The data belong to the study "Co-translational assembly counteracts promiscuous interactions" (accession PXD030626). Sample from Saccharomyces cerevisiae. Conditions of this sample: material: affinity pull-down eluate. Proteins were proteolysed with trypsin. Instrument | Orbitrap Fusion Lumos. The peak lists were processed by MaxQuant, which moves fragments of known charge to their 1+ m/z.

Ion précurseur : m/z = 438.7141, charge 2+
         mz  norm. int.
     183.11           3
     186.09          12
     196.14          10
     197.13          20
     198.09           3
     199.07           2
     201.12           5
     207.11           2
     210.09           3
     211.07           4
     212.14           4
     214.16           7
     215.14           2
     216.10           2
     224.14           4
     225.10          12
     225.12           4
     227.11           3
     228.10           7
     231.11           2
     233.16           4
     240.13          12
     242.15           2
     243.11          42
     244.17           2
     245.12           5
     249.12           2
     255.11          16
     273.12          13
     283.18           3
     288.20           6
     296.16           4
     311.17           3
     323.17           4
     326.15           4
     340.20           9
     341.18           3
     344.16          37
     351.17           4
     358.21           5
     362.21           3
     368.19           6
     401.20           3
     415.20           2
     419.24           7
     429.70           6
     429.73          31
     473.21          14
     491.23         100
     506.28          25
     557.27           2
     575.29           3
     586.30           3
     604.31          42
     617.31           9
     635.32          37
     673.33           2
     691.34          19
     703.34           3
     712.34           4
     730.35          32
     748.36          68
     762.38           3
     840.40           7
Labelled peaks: [(243.11, "y2"), (344.16, "y3"), (491.23, "y4"), (604.31, "y5"), (691.34, "y6"), (748.36, "y7"), (186.09, "b3"), (273.12, "b4"), (225.10, "y2-H2O"), (326.15, "y3-H2O"), (473.21, "y4-H2O"), (586.30, "y5-H2O"), (673.33, "y6-H2O"), (730.35, "y7-H2O"), (401.20, "y8-H2O²⁺"), (255.11, "b4-H2O"), (368.19, "b5-H2O"), (703.34, "b8-H2O"), (245.12, "a4"), (183.11, "internal SI-H2O"), (198.09, "internal AGS-H2O"), (201.12, "internal SI"), (216.10, "internal AGS"), (231.11, "internal FT-H2O"), (249.12, "internal FT"), (362.21, "internal IFT")]
Putative IDs: {"GAGSIFTSH": "99%"}
Modified residues: none; Chemical formula: C38H57N11O13; Calculated monoisotopic mass: 875.4137 Da; Precursor mass error: -0.1 ppm; Matched intensity: 62%; Backbone bonds with an ion: 6 of 8; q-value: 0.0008; Taxon: Saccharomyces cerevisiae; Peptide ends: one end was not made by the enzyme; Stretches of unproven order: G1-A2, S8-H9